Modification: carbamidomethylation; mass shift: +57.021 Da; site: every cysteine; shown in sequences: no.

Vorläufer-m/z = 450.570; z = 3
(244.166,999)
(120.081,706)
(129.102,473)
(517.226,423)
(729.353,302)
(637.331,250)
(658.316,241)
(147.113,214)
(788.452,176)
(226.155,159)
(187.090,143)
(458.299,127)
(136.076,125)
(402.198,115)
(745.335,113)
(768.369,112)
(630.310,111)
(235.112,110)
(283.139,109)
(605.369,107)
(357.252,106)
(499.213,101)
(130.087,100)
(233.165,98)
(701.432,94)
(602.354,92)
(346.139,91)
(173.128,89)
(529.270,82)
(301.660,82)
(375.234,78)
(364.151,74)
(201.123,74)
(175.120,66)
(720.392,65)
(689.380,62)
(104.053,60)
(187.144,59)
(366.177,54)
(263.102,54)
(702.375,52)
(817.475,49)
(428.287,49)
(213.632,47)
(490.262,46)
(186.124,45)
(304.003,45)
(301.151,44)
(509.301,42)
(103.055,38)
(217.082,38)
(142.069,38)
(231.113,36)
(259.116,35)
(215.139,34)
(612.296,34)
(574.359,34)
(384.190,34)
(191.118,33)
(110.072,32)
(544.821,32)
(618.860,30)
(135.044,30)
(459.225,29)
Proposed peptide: DGKTDIDFTIPK
Conf.: firm
Formula: C60H96N14O21
Monoisotopic mass: 1348.6874 Da
Bonds covered: 9 of 11
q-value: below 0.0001
Organism: Helicobacter cinaedi
Neutral mass: 1348.688 Da
Ions assigned:
* 120.081 = imm. F
* 129.102 = y1-H2O
* 130.087 = y1-NH3
* 147.113 = y1
* 186.124 = GK internal
* 187.144 = TI-CO internal
* 215.139 = TI internal
* 217.082 = TD internal
* 226.155 = y2-H2O
* 244.166 = y2
* 259.116 = b5++
* 263.102 = DF internal
* 283.139 = b3-H2O
* 301.151 = b3
* 346.139 = DFT-H2O internal
* 357.252 = y3
* 364.151 = DFT internal
* 384.190 = b4-H2O
* 402.198 = b4
* 458.299 = y4
* 499.213 = b5-H2O
* 517.226 = b5
* 605.369 = y5
* 612.296 = b6-H2O
* 630.310 = b6
* 720.392 = y6
* 745.335 = b7
Probably co-isolated: MMFDSLR, 2+, precursor 450.21. Ions: y1 175.120, y3 375.234, y4 490.262, y5 637.331, y6 768.369

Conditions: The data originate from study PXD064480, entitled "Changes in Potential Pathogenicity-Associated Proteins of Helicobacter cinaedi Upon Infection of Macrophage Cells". Sample species: Helicobacter cinaedi CCUG 18818 = ATCC BAA-847. The sample: strain: ATCC BAA-847. The peptides come from proteins digested with trypsin. The mass spectrometer was Q Exactive HF.